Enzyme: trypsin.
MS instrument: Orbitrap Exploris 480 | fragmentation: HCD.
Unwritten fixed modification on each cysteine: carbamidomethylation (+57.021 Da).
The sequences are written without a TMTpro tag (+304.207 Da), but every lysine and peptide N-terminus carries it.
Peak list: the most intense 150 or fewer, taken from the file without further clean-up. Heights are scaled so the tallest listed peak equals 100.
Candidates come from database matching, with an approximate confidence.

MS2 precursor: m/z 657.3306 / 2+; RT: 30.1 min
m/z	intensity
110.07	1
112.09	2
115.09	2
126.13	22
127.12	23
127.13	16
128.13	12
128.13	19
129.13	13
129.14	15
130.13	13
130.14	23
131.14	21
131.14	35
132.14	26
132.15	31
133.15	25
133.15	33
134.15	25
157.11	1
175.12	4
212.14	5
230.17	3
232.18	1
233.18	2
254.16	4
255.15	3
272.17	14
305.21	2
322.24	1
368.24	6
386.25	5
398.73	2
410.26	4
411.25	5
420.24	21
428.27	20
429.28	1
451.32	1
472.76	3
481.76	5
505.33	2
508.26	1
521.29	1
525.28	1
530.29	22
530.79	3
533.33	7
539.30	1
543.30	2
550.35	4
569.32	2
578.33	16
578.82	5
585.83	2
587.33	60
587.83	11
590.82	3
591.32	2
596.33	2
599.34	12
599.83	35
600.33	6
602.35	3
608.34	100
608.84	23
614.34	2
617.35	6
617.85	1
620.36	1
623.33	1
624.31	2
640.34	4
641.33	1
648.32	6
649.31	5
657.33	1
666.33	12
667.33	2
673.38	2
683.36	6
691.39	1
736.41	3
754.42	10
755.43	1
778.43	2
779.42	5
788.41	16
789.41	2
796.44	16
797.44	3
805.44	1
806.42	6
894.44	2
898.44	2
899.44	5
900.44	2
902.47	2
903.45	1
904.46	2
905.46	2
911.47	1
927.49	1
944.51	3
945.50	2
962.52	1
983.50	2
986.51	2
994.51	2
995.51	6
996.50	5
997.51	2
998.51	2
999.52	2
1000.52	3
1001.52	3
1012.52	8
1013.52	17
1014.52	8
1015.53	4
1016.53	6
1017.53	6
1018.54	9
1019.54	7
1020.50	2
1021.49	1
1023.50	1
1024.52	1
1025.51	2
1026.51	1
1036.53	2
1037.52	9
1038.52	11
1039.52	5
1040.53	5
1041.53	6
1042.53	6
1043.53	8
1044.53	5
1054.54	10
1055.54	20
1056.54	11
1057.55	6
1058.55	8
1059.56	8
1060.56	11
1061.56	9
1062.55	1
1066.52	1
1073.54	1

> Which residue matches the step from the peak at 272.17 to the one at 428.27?
The gap amounts to 156.10; the matching residue is arginine (R) at residue mass 156.10.

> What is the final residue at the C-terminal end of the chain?
The residue is arginine (R).

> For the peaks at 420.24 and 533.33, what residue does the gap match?
Observed difference: 113.09. Matching residue: leucine or isoleucine (L/I). Residue mass: 113.08.

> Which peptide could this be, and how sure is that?
DLS(+79.97)ADRPR 99%

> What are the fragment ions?
immonium R-17 at 112.09, tag reporter at 126.13, tag reporter at 127.12, tag reporter at 127.13, tag reporter at 128.13, tag reporter at 128.13, tag reporter at 129.13, tag reporter at 129.14, tag reporter at 130.13, tag reporter at 130.14, tag reporter at 131.14, tag reporter at 131.14, tag reporter at 132.14, tag reporter at 132.15, tag reporter at 133.15, tag reporter at 133.15, tag reporter at 134.15, y(1)-18 at 157.11, y(1) at 175.12, y(2)-18 at 254.16, y(2)-17 at 255.15, y(2) at 272.17, cleaved tag at 305.21, y(7)-98^2 at 398.73, y(3)-18 at 410.26, y(3)-17 at 411.25, b(1) at 420.24, y(3) at 428.27, y(3) iso1 at 429.28, b(6)-98^2 at 472.76, a(2) at 505.33, b(7)-98^2 at 521.29, b(2) at 533.33, y(4) at 543.30, b(3)-98 at 602.35, prec-98^2 at 608.34, prec-98^2 iso1 at 608.84, y(5) at 614.34, prec-18^2 at 648.32, prec^2 at 657.33, b(4)-98 at 673.38, y(6)-98 at 683.36, b(5)-98 at 788.41, b(5)-98 iso1 at 789.41, y(7)-98 at 796.44, y(7)-98 iso1 at 797.44, b(6)-98 at 944.51

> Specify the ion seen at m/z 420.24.
The signal at m/z 420.24 is annotated b(1): the first residue (D), charge 1+.

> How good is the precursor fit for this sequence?
The calculated m/z comes out at 657.3303, for an error of +0.4 ppm.